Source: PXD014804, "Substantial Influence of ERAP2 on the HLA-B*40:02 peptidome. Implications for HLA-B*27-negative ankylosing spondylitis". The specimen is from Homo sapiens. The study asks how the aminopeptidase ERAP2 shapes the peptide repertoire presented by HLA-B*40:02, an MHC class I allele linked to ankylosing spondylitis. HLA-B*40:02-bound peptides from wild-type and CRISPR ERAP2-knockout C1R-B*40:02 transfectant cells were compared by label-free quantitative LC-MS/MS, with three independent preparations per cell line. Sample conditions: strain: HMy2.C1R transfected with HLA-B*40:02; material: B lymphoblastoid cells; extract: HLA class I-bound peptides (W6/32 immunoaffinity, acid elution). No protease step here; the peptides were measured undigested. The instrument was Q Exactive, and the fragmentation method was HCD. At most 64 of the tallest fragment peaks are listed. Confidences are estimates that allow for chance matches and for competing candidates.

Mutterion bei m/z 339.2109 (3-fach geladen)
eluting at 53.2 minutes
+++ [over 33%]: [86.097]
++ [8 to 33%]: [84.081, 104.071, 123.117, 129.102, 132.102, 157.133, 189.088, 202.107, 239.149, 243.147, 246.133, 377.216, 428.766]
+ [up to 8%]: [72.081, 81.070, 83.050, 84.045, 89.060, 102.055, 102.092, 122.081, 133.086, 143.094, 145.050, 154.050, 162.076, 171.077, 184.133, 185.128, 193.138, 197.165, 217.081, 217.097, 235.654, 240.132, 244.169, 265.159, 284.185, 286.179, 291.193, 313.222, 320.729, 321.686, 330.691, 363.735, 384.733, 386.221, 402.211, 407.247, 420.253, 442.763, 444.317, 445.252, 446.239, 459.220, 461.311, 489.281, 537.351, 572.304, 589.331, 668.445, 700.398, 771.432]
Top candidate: SEKNLKALL - 0.99
PTMs: none; Chemical formula: C45H82N12O14; Monoisotopic mass: 1014.6073 Da; Bonds covered: 6 of 8; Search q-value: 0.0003; Protein match: MSL complex subunit 3 (MSL3, Q8N5Y2); Taxon: Homo sapiens; Neutral mass: 1014.611 Da
Fragment annotation: [(132.102, "y1"), (444.317, "y4"), (217.081, "b2"), (459.220, "b4"), (572.304, "b5"), (700.398, "b6"), (771.432, "b7"), (386.221, "b7++"), (442.763, "b8++"), (377.216, "b7-H2O++"), (189.088, "a2"), (313.222, "internal LKA"), (84.045, "imm. E-H2O"), (84.081, "imm. K-NH3"), (86.097, "imm. L/I"), (102.055, "imm. E")]